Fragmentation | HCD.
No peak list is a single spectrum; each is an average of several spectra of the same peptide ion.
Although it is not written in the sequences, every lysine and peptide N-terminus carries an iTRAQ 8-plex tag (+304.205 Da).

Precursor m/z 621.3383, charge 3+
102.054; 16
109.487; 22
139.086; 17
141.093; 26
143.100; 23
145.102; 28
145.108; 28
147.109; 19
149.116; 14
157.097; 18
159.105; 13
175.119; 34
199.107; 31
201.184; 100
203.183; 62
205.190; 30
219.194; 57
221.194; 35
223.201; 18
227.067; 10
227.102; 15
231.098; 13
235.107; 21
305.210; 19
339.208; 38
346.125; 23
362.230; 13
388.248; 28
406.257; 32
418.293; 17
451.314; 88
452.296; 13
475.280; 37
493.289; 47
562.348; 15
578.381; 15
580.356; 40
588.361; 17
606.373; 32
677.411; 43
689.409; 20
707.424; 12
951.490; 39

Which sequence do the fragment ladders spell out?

The precursor is at m/z 621.3383, its charge is 3+, and its neutral mass is 1860.993 Da.

y fragments, read from the C-terminus, starting with one water and one proton (19.018):
y1 451.314: +432.296 = K(+304.21)
y2 580.356: +129.042 = E
y3 677.411: +97.055 = P
Final y -> MH+: 1184.59 = a gap that this step does not resolve

Series: b; read from: N-terminus; start: a proton (1.007):
b1 406.257: +405.250 = T with the terminal +304.21
b2 493.289: +87.032 = S
b3 606.373: +113.084 = L/I
b4 707.424: +101.051 = T
b6 951.490: +244.066 = tentatively D + E, order unknown

Joining the ladders at b 951.490 and y 677.411: 234.11 = tentatively A + Y, or F + S, or H + P, order unknown

The steps fix TSLT[gap 244.066][gap 234.11]PEK, where a mass stands for residues that they leave open. Any L could be I.

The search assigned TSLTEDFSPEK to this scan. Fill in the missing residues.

244.066 Da is ED, whose residues add up to 244.070.
234.11 Da is FS, whose residues add up to 234.100.
Total: 1860.993 Da calculated, 1860.993 Da from the precursor.

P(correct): 99%
Matched peaks: imm(E) = 102.05, whole tag = 305.21, y3++ = 339.21, int(TED) = 346.13, b1+ = 406.26, y1+ = 451.31, b2-H2O+ = 475.28, b2+ = 493.29, y2-H2O+ = 562.35, a3+ = 578.38, y2+ = 580.36, b3-H2O+ = 588.36, b3+ = 606.37, y3+ = 677.41, b4-H2O+ = 689.41, b4+ = 707.42, b6+ = 951.49